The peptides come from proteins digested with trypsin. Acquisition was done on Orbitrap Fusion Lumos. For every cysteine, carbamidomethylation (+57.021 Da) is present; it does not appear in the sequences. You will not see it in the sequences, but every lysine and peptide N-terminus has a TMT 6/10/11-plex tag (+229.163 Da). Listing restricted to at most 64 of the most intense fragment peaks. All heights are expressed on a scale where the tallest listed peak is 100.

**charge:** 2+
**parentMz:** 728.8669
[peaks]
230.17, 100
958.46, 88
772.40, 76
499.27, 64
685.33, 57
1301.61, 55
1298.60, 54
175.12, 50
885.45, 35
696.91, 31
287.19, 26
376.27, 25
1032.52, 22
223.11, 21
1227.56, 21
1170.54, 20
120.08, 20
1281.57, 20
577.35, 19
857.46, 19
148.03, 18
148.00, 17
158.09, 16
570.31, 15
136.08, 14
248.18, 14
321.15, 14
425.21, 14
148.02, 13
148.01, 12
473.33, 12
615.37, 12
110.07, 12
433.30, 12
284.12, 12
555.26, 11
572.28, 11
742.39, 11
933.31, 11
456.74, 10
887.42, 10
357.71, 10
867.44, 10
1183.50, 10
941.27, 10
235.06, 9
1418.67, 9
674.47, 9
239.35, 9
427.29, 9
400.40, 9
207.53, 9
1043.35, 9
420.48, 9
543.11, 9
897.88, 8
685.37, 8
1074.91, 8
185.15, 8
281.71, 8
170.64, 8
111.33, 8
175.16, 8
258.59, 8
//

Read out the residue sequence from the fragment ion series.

The precursor at m/z 728.8669 with charge 2+ has a neutral mass of 1455.719 Da.

y ladder (C-terminus first), start = water + proton (19.018):
y1 175.12: +156.10 = R
y3 425.21: +250.09 = possibly S + Y (order not shown)
y4 572.28: +147.07 = F
y5 685.37: +113.09 = L/I
y6 772.40: +87.03 = S
y7 887.42: +115.02 = D
y8 958.46: +71.04 = A
y10 1170.54: +212.08 = possibly D + P (order not shown)
Gap from the last y ion to MH+: 286.19 = G with the terminal +229.16

b series, N-terminal end first, starting from the mass of a proton (1.007):
b1 287.19: +286.18 = G with the terminal +229.16
b3 499.27: +212.08 = possibly D + P (order not shown)
b4 570.31: +71.04 = A
b5 685.33: +115.02 = D
b7 885.45: +200.12 = possibly L/I + S, or T + V (order not shown)
b8 1032.52: +147.07 = F
Last b -> MH+ - H2O (whole peptide): 406.20 = unidentified residues

That gives G(212.08 Da)ADSLF(250.09 Da)R; these steps do not settle the rest. L stands for leucine or isoleucine, which have the same mass.

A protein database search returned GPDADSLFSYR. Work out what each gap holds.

212.08 = PD (calculated 212.080)
250.09 = SY (calculated 250.095)
Total: 1455.720 Da calculated, 1455.719 Da from the precursor.

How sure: confident, 99%
Fragment ions: 120.08 imm(F), 136.08 imm(Y), 158.09 y1-NH3, 175.12 y1, 230.17 tag ion, 284.12 int(PDA), 287.19 b1, 321.15 y2-NH3, 425.21 y3, 499.27 b3, 555.26 y4-NH3, 570.31 b4, 572.28 y4, 685.33 b5, 685.37 y5, 772.40 y6, 857.46 a7, 867.44 b7-H2O, 885.45 b7, 887.42 y7, 958.46 y8, 1032.52 b8, 1170.54 y10